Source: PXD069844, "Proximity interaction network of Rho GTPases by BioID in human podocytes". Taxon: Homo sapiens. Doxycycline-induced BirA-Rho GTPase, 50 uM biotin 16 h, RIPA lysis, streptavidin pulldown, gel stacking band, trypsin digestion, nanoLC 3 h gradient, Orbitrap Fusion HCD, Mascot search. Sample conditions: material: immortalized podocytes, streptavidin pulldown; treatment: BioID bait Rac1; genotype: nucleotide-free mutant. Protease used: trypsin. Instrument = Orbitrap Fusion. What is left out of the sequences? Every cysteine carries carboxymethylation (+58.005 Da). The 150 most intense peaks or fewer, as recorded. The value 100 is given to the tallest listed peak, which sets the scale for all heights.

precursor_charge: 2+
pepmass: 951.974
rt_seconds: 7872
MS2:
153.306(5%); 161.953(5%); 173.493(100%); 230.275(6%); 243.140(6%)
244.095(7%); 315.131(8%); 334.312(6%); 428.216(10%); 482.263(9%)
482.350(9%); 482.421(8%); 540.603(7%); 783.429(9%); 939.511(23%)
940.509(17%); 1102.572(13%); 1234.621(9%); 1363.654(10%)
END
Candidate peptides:
  IAQDLEMYGVNYFAIR [highly likely]
Elemental formula: C87H131N21O25S
Matched intensity: 30%
Cleavages seen: 4 of 15
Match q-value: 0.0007
From protein: Merlin (NF2, P35240)
Position in protein: 210-225
Species: Homo sapiens
Order taken from the database: I1-D4, L5-M7, G9-V10, N11-R16
Matched peaks: internal AQD (315.131); b4 (428.216); y6 (783.429); y8 (939.511); y8 isotope (940.509); y9 (1102.572)